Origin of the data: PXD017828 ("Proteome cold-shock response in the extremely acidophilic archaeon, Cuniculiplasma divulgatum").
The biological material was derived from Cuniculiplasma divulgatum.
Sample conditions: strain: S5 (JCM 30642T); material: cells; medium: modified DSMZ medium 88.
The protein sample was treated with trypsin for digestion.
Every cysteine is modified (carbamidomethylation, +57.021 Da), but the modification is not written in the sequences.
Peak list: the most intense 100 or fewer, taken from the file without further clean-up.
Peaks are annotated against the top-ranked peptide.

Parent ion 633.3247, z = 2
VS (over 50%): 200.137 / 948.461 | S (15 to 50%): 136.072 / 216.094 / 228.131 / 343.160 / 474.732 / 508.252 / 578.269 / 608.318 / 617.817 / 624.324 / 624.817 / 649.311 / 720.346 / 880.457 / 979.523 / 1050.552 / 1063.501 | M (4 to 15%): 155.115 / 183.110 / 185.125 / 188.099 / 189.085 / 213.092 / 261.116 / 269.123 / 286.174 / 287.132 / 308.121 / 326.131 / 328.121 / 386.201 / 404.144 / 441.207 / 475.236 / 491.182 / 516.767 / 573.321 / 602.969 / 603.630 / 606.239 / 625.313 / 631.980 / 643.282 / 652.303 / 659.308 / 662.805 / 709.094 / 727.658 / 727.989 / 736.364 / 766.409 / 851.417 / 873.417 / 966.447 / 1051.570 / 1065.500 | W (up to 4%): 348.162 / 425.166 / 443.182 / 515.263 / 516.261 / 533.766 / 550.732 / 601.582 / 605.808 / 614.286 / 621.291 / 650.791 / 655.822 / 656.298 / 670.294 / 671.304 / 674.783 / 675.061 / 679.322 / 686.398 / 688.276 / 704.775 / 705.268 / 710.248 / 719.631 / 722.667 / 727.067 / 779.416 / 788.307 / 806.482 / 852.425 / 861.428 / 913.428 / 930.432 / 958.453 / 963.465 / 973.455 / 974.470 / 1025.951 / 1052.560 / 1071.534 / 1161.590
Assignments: 880.46 y7 | 979.52 y8 | 343.16 internal-NDI | 1050.55 y9 | 624.82 precursor-NH3++ | 624.32 precursor-H2O++ | 216.09 b2 | 136.07 imm. Y | 625.31 precursor-NH3++ isotope | 766.41 y6 | 287.13 b3 | 269.12 b3-H2O | 188.10 a2 | 386.20 b4 | 516.77 y9-H2O++
Proposed peptide: NTAVNDITYVR (confidence 90%)
Elemental formula: C54H88N16O19 | Monoisotopic mass: 1264.6412 Da | Mass error: -5.0 ppm | From protein: FeS assembly protein SufD (CPM_0642, A0A1N5TRT7) | Location: 206-216 | Organism: Cuniculiplasma divulgatum | Measured neutral mass: 1264.635 Da | Residues whose order the peaks leave open: N1-T2, D6-R11